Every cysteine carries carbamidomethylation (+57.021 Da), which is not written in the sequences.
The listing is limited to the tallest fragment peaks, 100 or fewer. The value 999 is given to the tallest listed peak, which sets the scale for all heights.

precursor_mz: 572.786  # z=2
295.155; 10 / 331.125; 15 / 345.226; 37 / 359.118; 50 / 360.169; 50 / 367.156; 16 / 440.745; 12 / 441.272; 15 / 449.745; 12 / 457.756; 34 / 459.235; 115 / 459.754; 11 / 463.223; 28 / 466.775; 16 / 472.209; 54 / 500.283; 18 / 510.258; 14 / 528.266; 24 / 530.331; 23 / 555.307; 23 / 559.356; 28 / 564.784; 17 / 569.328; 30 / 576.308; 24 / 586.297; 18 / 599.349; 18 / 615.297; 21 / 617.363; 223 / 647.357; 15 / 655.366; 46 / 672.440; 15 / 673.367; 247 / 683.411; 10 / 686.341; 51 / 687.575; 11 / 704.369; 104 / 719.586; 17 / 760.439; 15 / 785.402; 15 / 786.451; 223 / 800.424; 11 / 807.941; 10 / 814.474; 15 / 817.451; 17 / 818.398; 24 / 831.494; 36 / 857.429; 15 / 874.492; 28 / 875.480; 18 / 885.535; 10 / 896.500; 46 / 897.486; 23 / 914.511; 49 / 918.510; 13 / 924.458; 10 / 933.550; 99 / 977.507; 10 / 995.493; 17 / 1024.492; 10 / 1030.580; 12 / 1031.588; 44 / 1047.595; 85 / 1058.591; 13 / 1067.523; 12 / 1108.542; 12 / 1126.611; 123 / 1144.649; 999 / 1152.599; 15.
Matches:
1. DDQLK(+86.04)VHGF - 90%
Calculated monoisotopic mass: 1143.5560 Da | Matched intensity: 26% | Bonds covered: 5 of 8 | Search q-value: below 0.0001
Peak assignments:
331.125 → a3
359.118 → b3
360.169 → y3
457.756 → y7++
459.235 → y4
472.209 → b4
673.367 → y5
686.341 → b5
785.402 → b6
786.451 → y6
897.486 → y7-NH3
914.511 → y7

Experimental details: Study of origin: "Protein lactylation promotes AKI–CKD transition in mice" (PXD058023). The biological source of the sample is Mus musculus. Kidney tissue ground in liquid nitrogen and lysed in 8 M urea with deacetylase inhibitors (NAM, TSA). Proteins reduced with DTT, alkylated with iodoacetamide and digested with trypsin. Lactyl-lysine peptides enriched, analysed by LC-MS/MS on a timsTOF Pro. Sample conditions: material: kidney. Proteolytic enzyme: trypsin. MS used: timsTOF Pro. Multiply charged fragments may be listed at their singly charged m/z, since the data were charge-deconvoluted.